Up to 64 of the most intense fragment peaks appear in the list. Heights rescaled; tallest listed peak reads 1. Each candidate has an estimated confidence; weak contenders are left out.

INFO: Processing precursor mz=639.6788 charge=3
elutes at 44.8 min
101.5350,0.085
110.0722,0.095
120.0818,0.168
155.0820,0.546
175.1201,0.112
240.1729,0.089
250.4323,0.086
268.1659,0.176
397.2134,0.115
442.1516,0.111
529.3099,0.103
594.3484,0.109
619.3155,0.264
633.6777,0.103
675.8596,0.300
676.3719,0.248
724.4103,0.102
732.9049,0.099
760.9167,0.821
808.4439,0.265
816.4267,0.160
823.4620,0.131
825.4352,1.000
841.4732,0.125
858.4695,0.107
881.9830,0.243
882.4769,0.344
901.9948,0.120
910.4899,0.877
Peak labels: 175.1201 = y1, 619.3155 = y10++, 675.8596 = y11++, 760.9167 = y13++, 825.4352 = y14++, 881.9830 = y15++, 910.4899 = y16++, 155.0820 = b2, 268.1659 = b3, 397.2134 = b4, 816.4267 = y14-H2O++, 240.1729 = a3, 633.6777 = precursor-H2O+++, 110.0722 = Imm-H, 882.4769 = y15++ 13C
Rank 1: PGIEGLIHVSEMSHVRR
Reliability: very likely, 90%
PTMs: none; Molecular formula: C82H137N27O24S; Monoisotopic mass: 1916.0050 Da; Share of listed intensity explained: 74%; Cleavages seen: 7 of 16; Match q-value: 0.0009

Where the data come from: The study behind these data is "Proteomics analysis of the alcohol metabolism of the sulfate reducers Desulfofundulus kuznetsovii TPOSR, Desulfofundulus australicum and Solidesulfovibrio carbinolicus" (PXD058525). Conditions of this sample: material: cells; genotype: wild type; treatment: electron donor: ethanol; dose: 20 mM; medium: sulfate basal medium with cobalt and vitamin B12; time: mid-exponential phase. Proteins were subjected to digestion with trypsin. The fragmentation method was HCD, and the measurements were made on Orbitrap Exploris 480.